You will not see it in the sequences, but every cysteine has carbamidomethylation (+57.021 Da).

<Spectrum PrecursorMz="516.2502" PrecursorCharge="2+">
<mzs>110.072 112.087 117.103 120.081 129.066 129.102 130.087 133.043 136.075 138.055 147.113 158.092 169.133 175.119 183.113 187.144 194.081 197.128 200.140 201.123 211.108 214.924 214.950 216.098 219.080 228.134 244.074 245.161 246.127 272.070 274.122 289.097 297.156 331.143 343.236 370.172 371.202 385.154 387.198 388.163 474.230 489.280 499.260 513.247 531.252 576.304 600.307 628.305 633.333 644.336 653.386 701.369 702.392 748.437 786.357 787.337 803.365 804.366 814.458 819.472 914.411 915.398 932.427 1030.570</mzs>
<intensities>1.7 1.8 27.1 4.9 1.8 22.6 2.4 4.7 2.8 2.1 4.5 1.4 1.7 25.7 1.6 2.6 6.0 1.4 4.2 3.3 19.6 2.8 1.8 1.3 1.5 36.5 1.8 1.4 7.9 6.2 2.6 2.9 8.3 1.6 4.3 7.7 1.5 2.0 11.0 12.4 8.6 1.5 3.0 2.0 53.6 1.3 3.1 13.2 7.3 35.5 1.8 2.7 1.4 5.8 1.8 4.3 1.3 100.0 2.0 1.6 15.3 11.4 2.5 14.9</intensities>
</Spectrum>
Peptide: VQCLGSPDR (0.99)
PTMs: only the fixed ones; Molecular formula: C41H70N14O15S; Precursor mass error: -0.7 ppm; Intensity explained: 67%; Organism: Brachypodium distachyon; Order not shown by the fragments: P7-D8
Identified fragments: 112.087 (imm R-NH3), 133.043 (imm C(cam)), 158.092 (y1-NH3), 175.119 (y1), 200.140 (a2), 211.108 (b2-NH3), 228.134 (b2), 246.127 (int. CL-CO), 274.122 (int. CL), 289.097 (int. QC), 331.143 (int. CLG), 370.172 (y3-NH3), 387.198 (y3), 388.163 (b3), 474.230 (y4), 531.252 (y5), 644.336 (y6), 786.357 (y7-H2O), 787.337 (y7-NH3), 804.366 (y7), 914.411 (y8-H2O), 915.398 (y8-NH3), 932.427 (y8)

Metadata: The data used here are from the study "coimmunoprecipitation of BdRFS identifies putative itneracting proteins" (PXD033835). Material from Brachypodium distachyon was analysed. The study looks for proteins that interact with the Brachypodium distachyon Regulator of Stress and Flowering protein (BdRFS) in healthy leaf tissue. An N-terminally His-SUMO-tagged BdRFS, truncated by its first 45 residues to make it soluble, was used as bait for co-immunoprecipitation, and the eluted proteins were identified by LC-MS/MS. Conditions of this sample: material: leaf; health: healthy; extract: co-immunoprecipitation eluate, in-gel trypsin digest. Cleavage enzyme: trypsin. MS used: Q Exactive HF. Note that fragments of known charge are reported as if singly charged.